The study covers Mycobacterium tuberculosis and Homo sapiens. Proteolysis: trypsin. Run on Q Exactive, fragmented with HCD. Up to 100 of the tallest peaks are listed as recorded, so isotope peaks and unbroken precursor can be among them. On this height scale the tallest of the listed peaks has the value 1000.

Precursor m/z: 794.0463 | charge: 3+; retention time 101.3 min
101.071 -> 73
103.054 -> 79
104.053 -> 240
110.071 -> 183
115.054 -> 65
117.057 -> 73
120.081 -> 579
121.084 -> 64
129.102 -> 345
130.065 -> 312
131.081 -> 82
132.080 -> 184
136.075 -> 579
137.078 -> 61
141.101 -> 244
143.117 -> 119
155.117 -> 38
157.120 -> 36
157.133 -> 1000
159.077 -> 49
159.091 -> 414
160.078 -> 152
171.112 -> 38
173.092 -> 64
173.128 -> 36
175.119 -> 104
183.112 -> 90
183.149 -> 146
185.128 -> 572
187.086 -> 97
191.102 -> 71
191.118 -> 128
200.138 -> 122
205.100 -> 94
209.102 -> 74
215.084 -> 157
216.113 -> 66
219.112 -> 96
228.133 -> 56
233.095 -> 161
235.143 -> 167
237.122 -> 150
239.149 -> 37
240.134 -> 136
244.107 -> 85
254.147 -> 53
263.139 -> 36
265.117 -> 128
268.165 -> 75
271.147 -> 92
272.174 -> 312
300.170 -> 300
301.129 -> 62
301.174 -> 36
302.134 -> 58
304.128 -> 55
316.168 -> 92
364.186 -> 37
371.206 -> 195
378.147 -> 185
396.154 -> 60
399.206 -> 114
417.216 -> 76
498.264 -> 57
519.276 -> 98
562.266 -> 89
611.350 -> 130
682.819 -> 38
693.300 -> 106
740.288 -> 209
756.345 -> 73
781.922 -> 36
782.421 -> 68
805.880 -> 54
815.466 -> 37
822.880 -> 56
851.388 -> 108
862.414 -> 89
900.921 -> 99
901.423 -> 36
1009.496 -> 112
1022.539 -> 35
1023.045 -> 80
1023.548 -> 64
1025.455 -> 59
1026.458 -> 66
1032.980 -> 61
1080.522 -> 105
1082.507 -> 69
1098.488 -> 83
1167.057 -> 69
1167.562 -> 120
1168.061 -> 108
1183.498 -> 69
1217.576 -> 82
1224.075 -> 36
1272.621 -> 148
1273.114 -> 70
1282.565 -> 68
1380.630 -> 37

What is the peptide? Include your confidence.
AIMTYVSSFYHAFSGAQKAETA, 0.99

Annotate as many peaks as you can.
ion	m/z
imm Q	101.07
imm M	104.05
imm H	110.07
imm F	120.08
imm F isotope	121.08
imm Y	136.08
imm Y isotope	137.08
a2	157.13
y2-H2O	173.09
b2	185.13
y2	191.10
y3-H2O	302.13
b3	316.17
internal-TYV	364.19
internal-MTY-H2O	378.15
internal-MTY	396.15
b4-H2O	399.21
b4	417.22
y5	519.28
b5-H2O	562.27
b15-H2O^2	822.88
y16^2	851.39
y9	862.41
y17^2	900.92
y17^2 isotope	901.42
y10	1009.50
y19^2	1032.98
y11	1080.52
y20^2	1098.49
y12	1217.58
b11-H2O	1282.57
y13	1380.63

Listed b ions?
b2, b3 and b4.

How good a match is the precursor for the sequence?
Error -1.5 ppm vs. calculated m/z 794.0475.

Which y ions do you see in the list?
y2, y5, y9, y10, y11, y12, y13, y16, y17, y19 and y20.

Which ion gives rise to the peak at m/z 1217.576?
m/z 1217.576 is due to y12, that is, the last 12 residues (HAFSGAQKAETA), charge 1+.